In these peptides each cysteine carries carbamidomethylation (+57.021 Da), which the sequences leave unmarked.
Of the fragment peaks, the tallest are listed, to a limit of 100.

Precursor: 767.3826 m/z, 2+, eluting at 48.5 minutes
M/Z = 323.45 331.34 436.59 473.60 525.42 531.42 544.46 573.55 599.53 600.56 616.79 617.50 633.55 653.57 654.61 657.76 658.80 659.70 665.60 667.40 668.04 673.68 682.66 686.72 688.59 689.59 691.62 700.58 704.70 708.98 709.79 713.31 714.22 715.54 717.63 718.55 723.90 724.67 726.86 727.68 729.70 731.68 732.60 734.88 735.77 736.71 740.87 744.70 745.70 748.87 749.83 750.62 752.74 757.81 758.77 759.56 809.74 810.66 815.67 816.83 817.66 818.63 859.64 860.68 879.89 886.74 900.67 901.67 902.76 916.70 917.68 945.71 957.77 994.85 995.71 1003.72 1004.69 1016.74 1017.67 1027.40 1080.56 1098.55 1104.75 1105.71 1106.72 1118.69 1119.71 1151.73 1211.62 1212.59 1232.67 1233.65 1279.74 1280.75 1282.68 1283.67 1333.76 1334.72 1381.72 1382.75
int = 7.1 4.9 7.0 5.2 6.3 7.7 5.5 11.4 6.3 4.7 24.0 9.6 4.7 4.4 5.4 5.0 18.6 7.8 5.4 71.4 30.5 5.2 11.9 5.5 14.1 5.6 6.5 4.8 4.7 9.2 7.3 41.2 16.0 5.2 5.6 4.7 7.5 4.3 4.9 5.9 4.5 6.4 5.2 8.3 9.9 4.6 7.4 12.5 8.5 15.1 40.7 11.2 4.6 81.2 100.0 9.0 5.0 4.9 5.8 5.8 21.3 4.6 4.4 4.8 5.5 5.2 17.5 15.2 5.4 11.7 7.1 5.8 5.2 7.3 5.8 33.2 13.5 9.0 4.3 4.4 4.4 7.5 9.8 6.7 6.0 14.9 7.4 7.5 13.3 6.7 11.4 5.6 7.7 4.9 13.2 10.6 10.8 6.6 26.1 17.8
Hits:
1. SLTNDWEDHLAVK(+6.02) [0.99]
Modifications: a heavy SILAC label on K13 | Chemical formula: C61[13C]6H102N18O23 | Theoretical neutral mass: 1532.7567 Da | Explained intensity: 38% | Bond coverage: 11 of 12 | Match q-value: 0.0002 | Precursor neutral mass: 1532.751 Da
What each peak is:
| m/z | ion |
|---|---|
| 323.45 | y3 |
| 531.42 | b5 |
| 573.55 | y5 |
| 667.40 | y11^2 |
| 688.59 | y6 |
| 689.59 | y6 13C |
| 758.77 | p-18^2 |
| 817.66 | y7 |
| 818.63 | y7 13C |
| 1003.72 | y8 |
| 1004.69 | y8 13C |
| 1080.56 | b9-18 |
| 1098.55 | b9 |
| 1118.69 | y9 |
| 1119.71 | y9 13C |
| 1211.62 | b10 |
| 1212.59 | b10 13C |
| 1232.67 | y10 |
| 1233.65 | y10 13C |
| 1282.68 | b11 |
| 1283.67 | b11 13C |
| 1333.76 | y11 |
| 1334.72 | y11 13C |
| 1381.72 | b12 |
| 1382.75 | b12 13C |

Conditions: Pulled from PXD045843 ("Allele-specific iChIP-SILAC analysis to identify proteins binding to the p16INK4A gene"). In terms of species, the sample is from Homo sapiens. Sample conditions: strain: HCT116; material: cells; treatment: anti-FLAG immunoprecipitation (iChIP of p16INK4A locus). Digestion: trypsin. Peptides were fragmented with CID and the spectra were recorded on LTQ Orbitrap Velos. MS2 resolution: low (0.5 m/z tolerance).